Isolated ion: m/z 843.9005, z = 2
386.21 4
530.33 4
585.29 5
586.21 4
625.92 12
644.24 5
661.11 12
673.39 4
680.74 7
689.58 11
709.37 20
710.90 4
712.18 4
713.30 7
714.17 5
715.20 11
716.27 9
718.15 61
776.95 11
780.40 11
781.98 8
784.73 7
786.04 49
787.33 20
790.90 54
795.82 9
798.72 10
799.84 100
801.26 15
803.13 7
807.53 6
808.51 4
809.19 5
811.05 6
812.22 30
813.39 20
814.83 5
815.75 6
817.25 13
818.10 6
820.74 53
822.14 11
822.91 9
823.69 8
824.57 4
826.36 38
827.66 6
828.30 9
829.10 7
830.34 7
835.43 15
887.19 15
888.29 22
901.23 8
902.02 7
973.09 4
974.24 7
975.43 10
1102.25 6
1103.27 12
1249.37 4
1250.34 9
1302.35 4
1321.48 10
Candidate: [TMT6plex]-GVGSNAATSQM[Oxidation]AGGYA
Est. probability: 99%
Modified residues: a TMT 6/10/11-plex tag on the N-terminus and oxidation on M11
Molecular formula: C66[13C]4H112N19[15N]O26S
Calculated mass: 1685.7882 Da
Error: -1.0 ppm
Bond coverage: 7 of 15
Protein's organism: Homo sapiens
Measured neutral mass: 1685.786 Da
Labelled peaks: b5-H2O 625.92 | b5 644.24 | b6 715.20 | y8-H2O 781.98 | b7 786.04 | y8 799.84 | prec-NH3++ 835.43 | b8 887.19 | y9 901.23 | b9 974.24 | b10 1102.25 | b11 1249.37 | b12-H2O 1302.35

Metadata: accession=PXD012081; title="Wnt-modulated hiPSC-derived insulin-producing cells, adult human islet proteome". The specimen is from Homo sapiens. Sample conditions: run type: fraction series; material: hiPSC-derived pancreatic endocrine cells and adult pancreatic islets (mixed in TMT pool); extract: basic pH reversed-phase peptide fraction. Proteins were subjected to digestion with trypsin. Acquired on Orbitrap Fusion with CID. Expect fragment mass errors of up to 0.5 m/z.